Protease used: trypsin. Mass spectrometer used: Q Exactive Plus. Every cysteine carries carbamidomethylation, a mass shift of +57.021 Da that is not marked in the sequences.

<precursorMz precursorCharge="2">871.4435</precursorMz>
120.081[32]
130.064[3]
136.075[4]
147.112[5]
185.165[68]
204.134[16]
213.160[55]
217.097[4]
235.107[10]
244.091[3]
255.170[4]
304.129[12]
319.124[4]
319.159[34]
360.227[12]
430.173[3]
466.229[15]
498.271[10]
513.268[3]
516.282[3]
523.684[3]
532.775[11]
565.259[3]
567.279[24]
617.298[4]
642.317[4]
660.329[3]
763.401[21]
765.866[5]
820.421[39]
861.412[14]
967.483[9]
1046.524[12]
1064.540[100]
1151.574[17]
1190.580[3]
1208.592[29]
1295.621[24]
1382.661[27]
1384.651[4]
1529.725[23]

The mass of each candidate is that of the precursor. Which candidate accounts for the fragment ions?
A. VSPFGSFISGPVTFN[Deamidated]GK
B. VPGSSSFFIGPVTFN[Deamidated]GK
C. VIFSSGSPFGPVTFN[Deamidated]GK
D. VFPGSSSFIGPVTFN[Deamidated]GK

C, i.e. VIFSSGSPFGPVTFN[Deamidated]GK. Matched b and y ions: 7 for A, 7 for B, 17 for C and 7 for D.

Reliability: secure, 99%
Annotation: 120.08 (imm(F)); 147.11 (y(1)); 185.17 (a(2)); 204.13 (y(2)); 213.16 (b(2)); 217.10 (internal FS-18); 235.11 (internal FS); 319.12 (internal SSGS); 319.16 (y(3)); 360.23 (b(3)); 466.23 (y(4)); 498.27 (internal PFGPV); 516.28 (b(5)-18); 532.78 (y(10)^2); 567.28 (y(5)); 660.33 (b(7)-18); 763.40 (y(7)); 820.42 (y(8)); 967.48 (y(9)); 1046.52 (y(10)-18); 1064.54 (y(10)); 1151.57 (y(11)); 1190.58 (y(12)-18); 1208.59 (y(12)); 1295.62 (y(13)); 1382.66 (y(14)); 1529.73 (y(15))